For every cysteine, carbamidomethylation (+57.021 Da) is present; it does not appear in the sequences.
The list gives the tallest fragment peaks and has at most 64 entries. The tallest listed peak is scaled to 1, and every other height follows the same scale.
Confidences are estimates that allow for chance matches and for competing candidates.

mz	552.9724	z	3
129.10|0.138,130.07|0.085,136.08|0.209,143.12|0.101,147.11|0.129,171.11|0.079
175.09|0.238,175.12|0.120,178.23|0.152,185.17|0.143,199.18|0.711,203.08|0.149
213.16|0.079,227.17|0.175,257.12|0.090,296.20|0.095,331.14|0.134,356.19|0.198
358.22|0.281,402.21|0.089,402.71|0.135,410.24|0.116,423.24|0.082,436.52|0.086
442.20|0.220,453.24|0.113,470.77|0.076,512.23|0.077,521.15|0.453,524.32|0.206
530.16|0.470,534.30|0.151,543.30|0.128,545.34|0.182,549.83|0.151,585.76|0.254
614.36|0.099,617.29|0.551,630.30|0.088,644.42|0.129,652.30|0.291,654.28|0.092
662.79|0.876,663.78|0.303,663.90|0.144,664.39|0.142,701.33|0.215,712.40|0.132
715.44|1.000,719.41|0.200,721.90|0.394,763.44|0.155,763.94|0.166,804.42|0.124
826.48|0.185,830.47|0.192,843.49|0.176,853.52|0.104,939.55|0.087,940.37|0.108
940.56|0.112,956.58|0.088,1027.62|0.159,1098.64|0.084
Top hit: MAQVEAALQPETLKK (confidence 0.99)
Mods: none | Theoretical neutral mass: 1655.8916 Da | Share of listed intensity explained: 30% | Backbone bonds with an ion: 10 of 14 | Residues whose order the peaks leave open: P10-K14
Annotated peaks: 147.11: y1; 715.44: y6; 358.22: y6++; 843.49: y7; 956.58: y8; 1027.62: y9; 1098.64: y10; 549.83: y10++; 614.36: y11++; 763.44: y14++; 203.08: b2; 331.14: b3; 630.30: b6; 701.33: b7; 129.10: y1-H2O; 826.48: y7-NH3; 939.55: y8-NH3; 719.41: y13-NH3++; 175.09: a2; 410.24: internal ALQP

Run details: The peptides come from proteins digested with trypsin. Recorded with HCD fragmentation (instrument: Orbitrap Fusion Lumos).